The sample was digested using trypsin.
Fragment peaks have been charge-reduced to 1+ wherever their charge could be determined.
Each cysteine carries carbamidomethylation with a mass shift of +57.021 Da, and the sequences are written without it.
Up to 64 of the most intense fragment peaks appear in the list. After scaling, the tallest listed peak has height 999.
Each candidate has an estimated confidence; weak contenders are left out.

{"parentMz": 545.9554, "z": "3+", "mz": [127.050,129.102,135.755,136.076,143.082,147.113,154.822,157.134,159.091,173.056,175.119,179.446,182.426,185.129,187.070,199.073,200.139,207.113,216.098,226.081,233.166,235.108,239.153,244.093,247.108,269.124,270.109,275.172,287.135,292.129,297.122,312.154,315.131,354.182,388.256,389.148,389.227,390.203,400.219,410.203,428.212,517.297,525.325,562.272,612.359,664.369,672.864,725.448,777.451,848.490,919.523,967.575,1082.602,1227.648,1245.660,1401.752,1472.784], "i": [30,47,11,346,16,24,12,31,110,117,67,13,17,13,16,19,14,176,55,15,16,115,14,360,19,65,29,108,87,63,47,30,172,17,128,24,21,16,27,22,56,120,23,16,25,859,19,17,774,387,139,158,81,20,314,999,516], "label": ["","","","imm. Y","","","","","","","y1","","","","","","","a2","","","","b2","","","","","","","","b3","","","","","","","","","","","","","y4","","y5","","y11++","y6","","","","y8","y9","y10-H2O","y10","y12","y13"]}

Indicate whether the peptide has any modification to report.
No modifications to list.

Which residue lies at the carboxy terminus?
The residue is arginine (R).

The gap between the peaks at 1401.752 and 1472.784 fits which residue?
That is a gap of 71.032, so it matches alanine (A) (residue mass 71.037).

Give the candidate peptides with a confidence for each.
YAGVYDELLSPPRR (confidence 99%)

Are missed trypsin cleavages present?
n = 1; after R13.

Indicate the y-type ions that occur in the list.
y1, y4, y5, y6, y8, y9, y10, y11, y12 and y13.